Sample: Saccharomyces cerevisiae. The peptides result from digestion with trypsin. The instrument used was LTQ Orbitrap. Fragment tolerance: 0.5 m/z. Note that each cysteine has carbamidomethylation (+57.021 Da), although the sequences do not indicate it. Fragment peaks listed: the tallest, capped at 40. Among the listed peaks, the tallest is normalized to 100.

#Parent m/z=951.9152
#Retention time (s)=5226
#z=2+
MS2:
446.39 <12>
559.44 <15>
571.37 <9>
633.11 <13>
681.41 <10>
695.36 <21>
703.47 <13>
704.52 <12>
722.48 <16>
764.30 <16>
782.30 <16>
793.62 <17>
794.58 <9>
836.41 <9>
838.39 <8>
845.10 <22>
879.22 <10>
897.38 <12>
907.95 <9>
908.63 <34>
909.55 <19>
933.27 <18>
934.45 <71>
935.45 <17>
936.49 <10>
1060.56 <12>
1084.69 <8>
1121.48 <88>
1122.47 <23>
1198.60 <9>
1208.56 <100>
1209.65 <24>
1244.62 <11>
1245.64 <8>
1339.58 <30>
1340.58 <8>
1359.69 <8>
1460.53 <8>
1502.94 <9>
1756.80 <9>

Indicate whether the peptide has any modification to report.
No, none to report.

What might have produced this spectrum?
VDWYMSPDDLNQYEK
How sure: 0.99
Competing matches: n/a

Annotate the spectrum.
681.41 (y5+), 1121.48 (y9+), 1208.56 (y10+), 1339.58 (y11+), 845.10 (y13++), 695.36 (b5+), 782.30 (b6+), 1756.80 (b14+), 446.39 (y7-H2O++), 764.30 (b6-H2O+), 1122.47 (y9+ M+1), 1209.65 (y10+ M+1), 1340.58 (y11+ M+1)

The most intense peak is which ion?
m/z 1208.56 is labelled y10+, which refers to the last 10 residues (SPDDLNQYEK), charge 1+.

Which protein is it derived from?
Actin cytoskeleton-regulatory complex protein END3 (END3, P39013), residues 122 to 136.